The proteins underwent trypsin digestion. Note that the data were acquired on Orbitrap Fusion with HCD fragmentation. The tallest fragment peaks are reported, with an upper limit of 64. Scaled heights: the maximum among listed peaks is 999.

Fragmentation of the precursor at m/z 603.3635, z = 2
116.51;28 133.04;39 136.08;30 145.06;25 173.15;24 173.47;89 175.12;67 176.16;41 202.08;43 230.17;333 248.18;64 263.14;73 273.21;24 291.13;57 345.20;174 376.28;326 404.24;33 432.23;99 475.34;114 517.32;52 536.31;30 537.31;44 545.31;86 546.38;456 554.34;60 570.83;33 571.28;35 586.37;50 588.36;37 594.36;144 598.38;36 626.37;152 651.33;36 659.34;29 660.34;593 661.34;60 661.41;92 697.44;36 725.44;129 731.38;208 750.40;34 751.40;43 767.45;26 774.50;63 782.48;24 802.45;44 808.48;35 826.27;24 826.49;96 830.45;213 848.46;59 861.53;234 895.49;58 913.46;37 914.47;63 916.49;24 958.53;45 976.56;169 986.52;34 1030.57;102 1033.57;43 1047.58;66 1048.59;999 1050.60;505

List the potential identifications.
[TMT6plex]-DSLDAVK[TMT6plex]
Reliability: 99%

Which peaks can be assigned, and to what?
660.34 [b4], 546.38 [y3], 230.17 [cleaved tag], 376.28 [y1], 861.53 [y6], 830.45 [b6], 731.38 [b5], 345.20 [b1], 594.36 [prec-H2O(2+)], 475.34 [y2], 432.23 [b2], 661.41 [y4], 545.31 [b3], 774.50 [y5], 517.32 [a3], 802.45 [a6], 404.24 [a2]

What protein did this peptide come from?
Uncharacterized protein (CHLRE_12g509750v5, A8IKI9), residues 190 to 196.

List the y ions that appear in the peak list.
y1, y2, y3, y4, y5 and y6.